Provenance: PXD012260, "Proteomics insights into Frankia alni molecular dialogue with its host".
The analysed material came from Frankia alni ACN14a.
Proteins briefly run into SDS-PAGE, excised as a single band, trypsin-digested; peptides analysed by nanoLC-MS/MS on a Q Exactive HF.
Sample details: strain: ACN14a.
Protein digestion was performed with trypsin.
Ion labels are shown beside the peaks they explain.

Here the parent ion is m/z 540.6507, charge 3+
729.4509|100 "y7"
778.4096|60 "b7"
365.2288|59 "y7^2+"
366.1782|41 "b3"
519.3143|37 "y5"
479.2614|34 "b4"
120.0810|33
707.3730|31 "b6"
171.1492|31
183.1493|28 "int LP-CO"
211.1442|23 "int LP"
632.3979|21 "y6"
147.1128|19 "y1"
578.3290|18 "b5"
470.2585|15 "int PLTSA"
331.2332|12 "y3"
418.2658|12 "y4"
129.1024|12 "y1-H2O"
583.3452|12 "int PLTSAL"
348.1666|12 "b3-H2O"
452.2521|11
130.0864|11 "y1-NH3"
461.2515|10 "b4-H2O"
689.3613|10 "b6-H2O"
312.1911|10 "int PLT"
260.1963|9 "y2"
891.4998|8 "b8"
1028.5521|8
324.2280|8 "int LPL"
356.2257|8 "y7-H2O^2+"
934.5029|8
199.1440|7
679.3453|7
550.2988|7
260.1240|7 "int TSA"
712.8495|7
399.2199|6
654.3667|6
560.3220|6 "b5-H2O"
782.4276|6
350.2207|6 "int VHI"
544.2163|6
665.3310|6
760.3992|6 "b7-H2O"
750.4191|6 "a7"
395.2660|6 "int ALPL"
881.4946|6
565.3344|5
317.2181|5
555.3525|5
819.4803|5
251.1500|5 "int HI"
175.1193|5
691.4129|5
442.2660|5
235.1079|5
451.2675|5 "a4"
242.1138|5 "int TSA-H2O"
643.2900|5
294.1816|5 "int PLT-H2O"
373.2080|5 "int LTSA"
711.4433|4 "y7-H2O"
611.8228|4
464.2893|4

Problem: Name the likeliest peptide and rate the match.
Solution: EVHIVEALPLTSALK
P(correct): 99%
Competing matches: none
Probably co-isolated: FDQNLFGLK (2+), giving y3 = 317.2181, y4 = 464.2893, y6 = 691.4129, y8 = 934.5029